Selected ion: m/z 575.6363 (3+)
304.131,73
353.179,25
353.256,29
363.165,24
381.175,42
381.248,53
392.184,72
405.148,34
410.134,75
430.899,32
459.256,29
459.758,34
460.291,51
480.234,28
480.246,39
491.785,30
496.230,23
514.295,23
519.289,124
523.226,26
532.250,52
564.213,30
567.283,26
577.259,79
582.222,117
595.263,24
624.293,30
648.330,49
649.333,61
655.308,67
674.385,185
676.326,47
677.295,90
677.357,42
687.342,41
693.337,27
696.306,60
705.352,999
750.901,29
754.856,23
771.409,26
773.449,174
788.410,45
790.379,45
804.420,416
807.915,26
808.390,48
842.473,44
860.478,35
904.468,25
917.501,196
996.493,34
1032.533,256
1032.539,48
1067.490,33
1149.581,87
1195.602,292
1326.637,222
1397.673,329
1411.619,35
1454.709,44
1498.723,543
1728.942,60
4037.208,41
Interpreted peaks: 519.289 y4, 648.330 y5, 705.352 y6, 353.179 y6^2, 804.420 y7, 917.501 y8, 459.256 y8^2, 1032.533 y9, 1195.602 y10, 1326.637 y11, 1397.673 y12, 1498.723 y13, 808.390 b7, 687.342 y6-H2O, 655.308 y11-NH3^2, 381.248 b4-H2O, 790.379 b7-H2O, 304.131 int(TAM), 392.184 int(YDL), 410.134 int(MYD), 523.226 int(MYDL)
Proposed sequence: LLTAMYDLVGETDRK
Probability correct: 99%
Mods: none; Elemental formula: C75H125N19O25S; Monoisotopic mass: 1723.8815 Da; Backbone bonds with an ion: 10 of 14; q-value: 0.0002; Precursor neutral mass: 1723.887 Da; Order taken from the database: T12-K15

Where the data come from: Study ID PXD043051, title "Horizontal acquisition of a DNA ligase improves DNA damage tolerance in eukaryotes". Source organism: Adineta vaga. Recorded for this sample: material: whole animal soluble protein extract. The digest was prepared with trypsin. These spectra were measured on timsTOF Pro.